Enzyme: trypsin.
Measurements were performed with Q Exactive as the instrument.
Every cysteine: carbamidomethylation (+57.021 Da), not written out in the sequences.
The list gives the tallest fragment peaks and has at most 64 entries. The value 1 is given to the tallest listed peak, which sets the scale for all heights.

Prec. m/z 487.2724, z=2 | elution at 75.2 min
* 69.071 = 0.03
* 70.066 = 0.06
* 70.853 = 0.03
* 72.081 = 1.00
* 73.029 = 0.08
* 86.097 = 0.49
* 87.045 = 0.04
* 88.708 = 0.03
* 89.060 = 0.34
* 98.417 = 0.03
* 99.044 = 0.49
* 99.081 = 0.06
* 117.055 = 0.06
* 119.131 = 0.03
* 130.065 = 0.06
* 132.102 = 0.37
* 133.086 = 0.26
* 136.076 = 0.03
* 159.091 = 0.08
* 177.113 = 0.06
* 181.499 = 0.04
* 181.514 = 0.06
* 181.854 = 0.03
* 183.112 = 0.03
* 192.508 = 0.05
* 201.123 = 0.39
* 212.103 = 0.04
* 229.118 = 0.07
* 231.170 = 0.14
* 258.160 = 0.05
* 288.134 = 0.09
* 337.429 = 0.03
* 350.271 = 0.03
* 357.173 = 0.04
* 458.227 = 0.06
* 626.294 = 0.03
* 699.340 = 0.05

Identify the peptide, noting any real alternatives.
#1 DLGATWVVL - secure

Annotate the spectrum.
132.102 -> y1 | 231.170 -> y2 | 229.118 -> b2 | 357.173 -> b4 | 458.227 -> b5 | 626.294 -> b6-H2O | 201.123 -> a2 | 288.134 -> int. TW | 72.081 -> immonium V | 86.097 -> immonium L/I | 159.091 -> immonium W

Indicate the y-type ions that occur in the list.
y1 and y2.

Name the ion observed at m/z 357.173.
For m/z 357.173, the assignment is b4: the first 4 residues (DLGA), charge 1+.